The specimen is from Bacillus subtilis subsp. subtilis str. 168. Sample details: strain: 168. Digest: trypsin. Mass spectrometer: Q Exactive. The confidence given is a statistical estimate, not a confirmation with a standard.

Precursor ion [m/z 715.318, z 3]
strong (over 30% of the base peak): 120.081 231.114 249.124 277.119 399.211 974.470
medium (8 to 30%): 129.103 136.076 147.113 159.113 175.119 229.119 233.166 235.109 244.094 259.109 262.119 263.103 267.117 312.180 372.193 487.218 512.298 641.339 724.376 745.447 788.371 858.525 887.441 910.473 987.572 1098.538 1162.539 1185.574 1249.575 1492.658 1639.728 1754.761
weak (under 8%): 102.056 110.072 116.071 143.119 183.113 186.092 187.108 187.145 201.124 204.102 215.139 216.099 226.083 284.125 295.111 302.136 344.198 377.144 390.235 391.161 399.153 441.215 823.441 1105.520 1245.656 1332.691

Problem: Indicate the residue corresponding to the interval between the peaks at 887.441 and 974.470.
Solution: gap=87.029; residue=serine (S); residue mass=87.032

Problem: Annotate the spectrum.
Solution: 175.12 y1 +R | 312.18 y2 +H | 399.21 y3 +S | 512.30 y4 +L | 641.34 y5 +E | 788.37 y6 +M[Oxidation] | 887.44 y7 +V | 974.47 y8 +S | 1105.52 y9 +M | 1162.54 y10 +G | 1249.58 y11 +S | 1492.66 y13 +NE | 1639.73 y14 +F | 1754.76 y15 +D | 277.12 b2 +EF | 724.38 y6-CH4SO | 823.44 y7-CH4SO | 910.47 y8-CH4SO | 1098.54 y10-CH4SO | 1185.57 y11-CH4SO | 259.11 b2-H2O | 372.19 b3-H2O | 487.22 b4-H2O | 102.06 a1 | 249.12 a2 | 159.11 int. SV-CO | 183.11 int. LS-H2O | 187.11 int. SV | 201.12 int. LS | 216.10 int. NE-CO | 226.08 int. NE-H2O | 229.12 int. ID | 235.11 int. DF-CO | 244.09 int. NE | 262.12 int. FN | 263.10 int. DF | 391.16 int. FNE | 110.07 immonium H | 120.08 immonium F

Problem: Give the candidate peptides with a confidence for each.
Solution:
#1 EFIDFNESGMSVM[Oxidation]ELSHR: high, 99%

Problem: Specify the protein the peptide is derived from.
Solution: Phosphoserine aminotransferase (serC, P80862), residues 25 to 42.

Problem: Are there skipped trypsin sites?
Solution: Missed sites: 0.

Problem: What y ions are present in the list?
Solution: y1, y2, y3, y4, y5, y6, y7, y8, y9, y10, y11, y13, y14 and y15.